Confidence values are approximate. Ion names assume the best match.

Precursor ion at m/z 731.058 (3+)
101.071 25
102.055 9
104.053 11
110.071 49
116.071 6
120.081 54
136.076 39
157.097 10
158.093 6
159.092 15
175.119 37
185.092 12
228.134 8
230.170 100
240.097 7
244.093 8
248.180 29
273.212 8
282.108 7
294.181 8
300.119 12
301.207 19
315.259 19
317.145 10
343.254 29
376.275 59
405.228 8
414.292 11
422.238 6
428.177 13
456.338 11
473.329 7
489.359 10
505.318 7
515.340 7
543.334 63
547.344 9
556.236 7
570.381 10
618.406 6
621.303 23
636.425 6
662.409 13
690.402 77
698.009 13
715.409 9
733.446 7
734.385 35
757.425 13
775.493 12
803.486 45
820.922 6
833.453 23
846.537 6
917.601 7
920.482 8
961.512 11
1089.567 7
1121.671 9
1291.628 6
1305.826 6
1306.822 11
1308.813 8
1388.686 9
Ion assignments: 175.119 y1 +R, 405.228 y3 +MV, 621.303 y5 +SE, 734.385 y6 +I, 833.453 y7 +V, 961.512 y8 +Q, 1089.567 y9 +Q, 1291.628 y11 +SD, 1388.686 y12 +P, 301.207 b1 +[+229.1629]-A, 414.292 b2 +L, 543.334 b3 +E, 690.402 b4 +F, 803.486 b5 +I, 158.093 y1-17, 273.212 a1, 515.340 a3, 662.409 a4, 775.493 a5, 157.097 internal-PS-28, 185.092 internal-PS, 228.134 internal-QV, 244.093 internal-DQ, 282.108 internal-PSD-18, 300.119 internal-PSD, 428.177 internal-PSDQ, 556.236 internal-PSDQQ, 101.071 immonium Q, 102.055 immonium E, 104.053 immonium M, 120.081 immonium F, 230.170 cleaved tag
Rank 1: [+229.1629]-ALEFIPSDQQVISEMVR, 0.99
Molecular formula: C94[13C]4H160N23[15N]O30S; Calculated mass: 2190.1557 Da; Matched intensity: 61%; Bond coverage: 13 of 16; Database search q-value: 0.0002; Source protein: Pumilio homolog 1 (PUM1, I3J1X0); Position in protein: 916-932; Stretches of unproven order: S7-D8, S13-E14, M15-V16

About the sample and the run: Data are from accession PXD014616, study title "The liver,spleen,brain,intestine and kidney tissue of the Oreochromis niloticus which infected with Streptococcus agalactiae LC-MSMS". Species of origin: Oreochromis niloticus niloticus. The sample: fraction: 10. For digestion, trypsin was used. Mass spectrometer Q Exactive, fragmentation HCD.